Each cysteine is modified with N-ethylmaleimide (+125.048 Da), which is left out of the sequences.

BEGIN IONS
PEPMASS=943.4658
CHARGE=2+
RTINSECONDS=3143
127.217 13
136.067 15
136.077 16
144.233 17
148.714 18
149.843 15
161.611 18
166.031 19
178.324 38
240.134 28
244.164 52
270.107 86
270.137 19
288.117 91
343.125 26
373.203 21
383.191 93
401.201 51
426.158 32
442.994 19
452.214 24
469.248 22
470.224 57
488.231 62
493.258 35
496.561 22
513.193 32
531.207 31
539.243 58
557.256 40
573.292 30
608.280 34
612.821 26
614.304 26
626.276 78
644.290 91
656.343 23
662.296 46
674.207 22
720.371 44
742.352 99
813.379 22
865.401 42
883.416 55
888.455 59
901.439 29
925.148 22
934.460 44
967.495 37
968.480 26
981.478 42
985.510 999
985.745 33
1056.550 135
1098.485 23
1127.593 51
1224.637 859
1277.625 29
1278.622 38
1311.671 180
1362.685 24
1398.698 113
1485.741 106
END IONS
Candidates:
  N[+0.9840]ATLSSSPAAPPAFSNGAPK | 98%
Chemical formula: C82H128N22O29 | Calculated monoisotopic mass: 1884.9218 Da | Precursor error: -2.5 ppm | Share of listed intensity explained: 78% | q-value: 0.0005 | Measured neutral mass: 1884.917 Da | Stretches of unproven order: N1-T3, P12-A13, S15-A18, P19-K20
Fragment ions: {"240.134": "PAA internal", "244.164": "y2", "270.107": "b3-H2O", "288.117": "b3", "383.191": "b4-H2O", "401.201": "b4", "469.248": "y5-NH3", "470.224": "b5-H2O", "488.231": "b5", "493.258": "y10 2+", "557.256": "b6-H2O", "573.292": "y6", "612.821": "y13 2+", "644.290": "b7-H2O", "656.343": "y14 2+", "662.296": "b7", "720.371": "y7", "883.416": "b10-H2O", "888.455": "y9", "901.439": "b10", "934.460": "parent-H2O 2+", "967.495": "y10-H2O", "968.480": "y10-NH3", "985.510": "y10", "1056.550": "y11", "1127.593": "y12", "1224.637": "y13", "1311.671": "y14", "1398.698": "y15", "1485.741": "y16"}

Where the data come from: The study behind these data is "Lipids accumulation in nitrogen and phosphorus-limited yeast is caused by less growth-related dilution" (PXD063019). Species listed for the study: Yarrowia lipolytica and Rhodotorula toruloides. Conditions of this sample: strain: IFO0880; material: cells; method: label-free data-dependent acquisition, Orbitrap Fusion Lumos. Peptides were produced with trypsin as the protease. Acquired with HCD fragmentation.